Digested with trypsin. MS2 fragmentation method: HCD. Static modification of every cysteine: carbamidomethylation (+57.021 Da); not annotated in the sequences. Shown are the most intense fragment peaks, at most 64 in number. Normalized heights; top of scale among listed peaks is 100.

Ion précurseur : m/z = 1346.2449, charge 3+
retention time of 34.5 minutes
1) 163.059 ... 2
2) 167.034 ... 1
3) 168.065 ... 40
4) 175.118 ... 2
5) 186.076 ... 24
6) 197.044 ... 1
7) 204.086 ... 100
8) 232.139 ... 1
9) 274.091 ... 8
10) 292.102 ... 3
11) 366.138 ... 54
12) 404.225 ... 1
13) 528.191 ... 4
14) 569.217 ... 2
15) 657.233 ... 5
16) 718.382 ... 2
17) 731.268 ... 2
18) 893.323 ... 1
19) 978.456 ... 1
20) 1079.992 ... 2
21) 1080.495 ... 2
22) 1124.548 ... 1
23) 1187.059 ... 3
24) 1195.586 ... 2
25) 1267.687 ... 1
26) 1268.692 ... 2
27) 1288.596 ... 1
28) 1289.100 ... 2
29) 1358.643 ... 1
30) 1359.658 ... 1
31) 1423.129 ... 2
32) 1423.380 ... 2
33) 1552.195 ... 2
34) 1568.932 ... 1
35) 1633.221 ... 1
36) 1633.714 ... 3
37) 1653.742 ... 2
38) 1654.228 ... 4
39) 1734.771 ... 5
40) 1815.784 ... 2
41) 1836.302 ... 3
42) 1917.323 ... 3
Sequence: ITPNNNGTYACFVSNLATGR carrying about 1867 Da of N-glycan of unsettled composition - 90%
Assignments:
ion	m/z
y1 +R	175.118
y2 +G	232.139
y4 +AT	404.225
y7 +SNL	718.382
y10 +CFV	1124.548
y11 +A	1195.586
y12 +Y	1358.643
y18++	978.456
ox HexNAc-2H2O	168.065
ox HexNAc-H2O	186.076
ox HexNAc	204.086
ox HexHexNAc	366.138
ox Hex2HexNAc	528.191
Y1++	1187.059
Y2++	1288.596
Y2++ isotope	1289.100
y12 isotope	1359.658